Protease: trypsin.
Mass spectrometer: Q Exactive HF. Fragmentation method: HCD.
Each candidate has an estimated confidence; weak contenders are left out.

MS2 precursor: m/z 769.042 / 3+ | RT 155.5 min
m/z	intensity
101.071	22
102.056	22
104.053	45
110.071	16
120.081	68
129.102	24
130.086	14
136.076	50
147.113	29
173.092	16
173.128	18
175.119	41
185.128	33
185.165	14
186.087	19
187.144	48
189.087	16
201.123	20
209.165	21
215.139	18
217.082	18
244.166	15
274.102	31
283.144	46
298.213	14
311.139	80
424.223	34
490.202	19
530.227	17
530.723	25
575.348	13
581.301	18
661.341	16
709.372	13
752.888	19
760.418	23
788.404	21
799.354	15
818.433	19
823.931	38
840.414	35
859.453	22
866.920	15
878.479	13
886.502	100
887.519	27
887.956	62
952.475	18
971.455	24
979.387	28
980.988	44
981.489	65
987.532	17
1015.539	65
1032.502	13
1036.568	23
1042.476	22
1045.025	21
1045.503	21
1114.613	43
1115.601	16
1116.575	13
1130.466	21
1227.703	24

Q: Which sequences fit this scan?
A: SEGAGEGAAASPELSALEEAFRR, 99%

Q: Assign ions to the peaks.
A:
175.119: y1
709.372: y12++
752.888: y13++
788.404: y14++
823.931: y15++
859.453: y16++
887.956: y17++
952.475: y18++
980.988: y19++
1045.025: y21++
217.082: b2
274.102: b3
661.341: y5-NH3
189.087: a2
186.087: internal GAG
102.056: immonium E
120.081: immonium F
981.489: y19++ iso1